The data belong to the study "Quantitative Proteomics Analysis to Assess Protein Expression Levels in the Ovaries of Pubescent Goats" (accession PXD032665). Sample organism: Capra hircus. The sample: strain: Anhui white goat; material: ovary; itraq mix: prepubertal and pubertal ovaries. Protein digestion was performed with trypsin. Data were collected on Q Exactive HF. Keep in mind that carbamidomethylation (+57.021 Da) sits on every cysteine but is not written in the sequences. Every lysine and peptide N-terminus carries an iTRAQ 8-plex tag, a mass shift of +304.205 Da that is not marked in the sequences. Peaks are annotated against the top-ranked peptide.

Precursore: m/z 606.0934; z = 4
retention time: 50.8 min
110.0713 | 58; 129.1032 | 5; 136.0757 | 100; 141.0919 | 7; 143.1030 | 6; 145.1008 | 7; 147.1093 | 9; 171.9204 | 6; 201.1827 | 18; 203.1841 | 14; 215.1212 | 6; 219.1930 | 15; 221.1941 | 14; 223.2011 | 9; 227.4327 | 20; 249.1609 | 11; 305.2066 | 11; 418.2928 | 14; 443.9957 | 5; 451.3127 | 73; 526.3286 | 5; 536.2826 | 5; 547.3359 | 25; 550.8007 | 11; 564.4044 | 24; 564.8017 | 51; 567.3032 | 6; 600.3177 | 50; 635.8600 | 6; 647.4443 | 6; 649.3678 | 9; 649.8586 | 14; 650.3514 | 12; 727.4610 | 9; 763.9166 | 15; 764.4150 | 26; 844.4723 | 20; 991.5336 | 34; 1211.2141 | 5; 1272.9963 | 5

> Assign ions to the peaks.
mz,ion
451.3127,y1
564.4044,y2
727.4610,y3
418.2928,b1
547.3359,b2
844.4723,b5
991.5336,b6
564.8017,b7^2
600.3177,b8^2
649.8586,b9^2
763.9166,b11^2
110.0713,imm. H
136.0757,imm. Y
764.4150,b11^2+i

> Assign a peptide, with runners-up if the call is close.
  LEPAEFHAVLDPAYIK	confident

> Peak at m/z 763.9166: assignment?
m/z 763.9166: b11^2, the first 11 residues (LEPAEFHAVLD), charge 2+.

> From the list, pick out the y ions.
y1, y2 and y3.